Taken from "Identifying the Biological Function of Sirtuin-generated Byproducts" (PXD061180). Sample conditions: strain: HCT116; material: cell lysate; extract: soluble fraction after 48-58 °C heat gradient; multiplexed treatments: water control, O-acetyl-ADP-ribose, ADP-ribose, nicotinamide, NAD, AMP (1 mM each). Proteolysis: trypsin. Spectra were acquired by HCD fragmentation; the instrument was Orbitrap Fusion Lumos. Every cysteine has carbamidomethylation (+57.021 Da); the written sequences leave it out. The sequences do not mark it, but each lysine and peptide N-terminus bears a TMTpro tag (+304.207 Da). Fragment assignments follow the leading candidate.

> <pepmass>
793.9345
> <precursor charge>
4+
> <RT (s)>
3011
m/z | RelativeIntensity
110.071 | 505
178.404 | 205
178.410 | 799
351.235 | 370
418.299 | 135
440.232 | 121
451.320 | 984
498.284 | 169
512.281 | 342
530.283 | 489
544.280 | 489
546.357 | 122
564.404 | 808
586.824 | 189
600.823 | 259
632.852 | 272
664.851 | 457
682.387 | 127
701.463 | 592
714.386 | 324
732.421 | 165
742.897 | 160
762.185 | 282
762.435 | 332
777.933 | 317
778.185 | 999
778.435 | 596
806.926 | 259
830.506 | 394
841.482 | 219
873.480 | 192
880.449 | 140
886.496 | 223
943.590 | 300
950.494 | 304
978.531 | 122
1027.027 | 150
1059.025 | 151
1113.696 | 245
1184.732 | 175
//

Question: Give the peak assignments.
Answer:
* 451.32 = y1 +K
* 564.40 = y2 +L
* 701.46 = y3 +H
* 351.24 = y3^2
* 830.51 = y4 +E
* 943.59 = y5 +L
* 1113.70 = y7 +GL
* 1184.73 = y8 +A
* 873.48 = y13^2
* 418.30 = b1 +L
* 546.36 = b2 +Q
* 732.42 = b4 +GE
* 950.49 = b6 +M[+15.9949]A
* 544.28 = b7^2 +H
* 600.82 = b8^2 +I
* 664.85 = b9^2 +Q
* 714.39 = b10^2 +V
* 742.90 = b11^2 +G
* 806.93 = b12^2 +Q
* 880.45 = b13^2 +M[+15.9949]
* 1059.03 = b17^2
* 841.48 = y13-CH4SO^2
* 978.53 = y15-NH3^2
* 886.50 = b6-CH4SO
* 777.93 = prec-CH4SO^4
* 110.07 = immonium H
* 778.19 = prec-CH4SO^4+i
* 778.44 = prec-CH4SO^4+2i

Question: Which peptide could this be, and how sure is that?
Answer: LQGEM[+15.9949]AHIQVGQM[+15.9949]TQAGLLEHLK
Reliability: 99%

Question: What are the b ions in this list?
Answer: b1, b2, b4, b6, b7, b8, b9, b10, b11, b12, b13 and b17.

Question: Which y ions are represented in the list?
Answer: y1, y2, y3, y4, y5, y7, y8 and y13.

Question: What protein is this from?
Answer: Golgin subfamily A member 3 (GOLGA3, Q08378), residues 592 to 614.

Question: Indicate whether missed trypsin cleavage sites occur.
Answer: No.